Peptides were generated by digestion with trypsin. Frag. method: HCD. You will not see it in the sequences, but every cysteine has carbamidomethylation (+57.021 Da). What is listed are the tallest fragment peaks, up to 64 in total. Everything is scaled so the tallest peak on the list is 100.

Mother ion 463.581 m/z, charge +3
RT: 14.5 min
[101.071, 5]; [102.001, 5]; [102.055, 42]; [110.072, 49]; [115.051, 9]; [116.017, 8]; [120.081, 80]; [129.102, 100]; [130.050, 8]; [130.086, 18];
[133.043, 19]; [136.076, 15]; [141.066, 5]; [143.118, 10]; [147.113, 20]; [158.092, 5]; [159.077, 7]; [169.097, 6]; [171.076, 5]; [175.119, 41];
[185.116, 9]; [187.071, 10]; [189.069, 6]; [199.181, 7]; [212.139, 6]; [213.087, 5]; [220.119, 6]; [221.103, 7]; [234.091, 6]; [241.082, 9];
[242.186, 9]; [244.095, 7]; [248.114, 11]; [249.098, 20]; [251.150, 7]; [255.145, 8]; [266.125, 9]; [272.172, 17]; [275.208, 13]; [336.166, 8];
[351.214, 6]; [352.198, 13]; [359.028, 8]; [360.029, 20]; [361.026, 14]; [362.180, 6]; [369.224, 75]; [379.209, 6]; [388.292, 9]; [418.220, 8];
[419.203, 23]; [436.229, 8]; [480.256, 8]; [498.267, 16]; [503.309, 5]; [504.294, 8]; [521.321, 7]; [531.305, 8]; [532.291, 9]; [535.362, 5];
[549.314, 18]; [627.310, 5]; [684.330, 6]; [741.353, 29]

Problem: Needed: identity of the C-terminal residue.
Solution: Arginine, i.e. R.

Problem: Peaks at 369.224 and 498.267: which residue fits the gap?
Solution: Observed difference: 129.043. Matching residue: glutamate (E). Residue mass: 129.043.

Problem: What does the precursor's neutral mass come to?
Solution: 1387.721 Da, calculated as (m/z − 1.00728) × 3.

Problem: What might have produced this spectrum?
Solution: QHLGLVGGEEPPR (0.99)

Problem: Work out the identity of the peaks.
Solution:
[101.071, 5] a1; [102.001, 5] unknown; [102.055, 42] imm E; [110.072, 49] imm H; [115.051, 9] internal-GG; [116.017, 8] unknown; [120.081, 80] unknown; [129.102, 100] unknown; [130.050, 8] unknown; [130.086, 18] unknown;
[133.043, 19] unknown; [136.076, 15] unknown; [141.066, 5] unknown; [143.118, 10] unknown; [147.113, 20] unknown; [158.092, 5] y1-NH3; [159.077, 7] internal-GE-CO; [169.097, 6] unknown; [171.076, 5] unknown; [175.119, 41] y1;
[185.116, 9] y3^2; [187.071, 10] internal-GE; [189.069, 6] unknown; [199.181, 7] unknown; [212.139, 6] unknown; [213.087, 5] unknown; [220.119, 6] unknown; [221.103, 7] unknown; [234.091, 6] unknown; [241.082, 9] unknown;
[242.186, 9] unknown; [244.095, 7] internal-GGE; [248.114, 11] b2-H2O; [249.098, 20] b2-NH3; [251.150, 7] internal-HL; [255.145, 8] y2-NH3; [266.125, 9] b2; [272.172, 17] y2; [275.208, 13] unknown; [336.166, 8] unknown;
[351.214, 6] a3; [352.198, 13] y3-NH3; [359.028, 8] unknown; [360.029, 20] unknown; [361.026, 14] unknown; [362.180, 6] b3-NH3; [369.224, 75] y3; [379.209, 6] b3; [388.292, 9] unknown; [418.220, 8] b4-H2O;
[419.203, 23] b4-NH3; [436.229, 8] b4; [480.256, 8] y4-H2O; [498.267, 16] y4; [503.309, 5] unknown; [504.294, 8] unknown; [521.321, 7] a5; [531.305, 8] b5-H2O; [532.291, 9] b5-NH3; [535.362, 5] unknown;
[549.314, 18] b5; [627.310, 5] y5; [684.330, 6] y6; [741.353, 29] y7

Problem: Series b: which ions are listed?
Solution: b2, b3, b4 and b5.

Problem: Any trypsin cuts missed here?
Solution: Zero.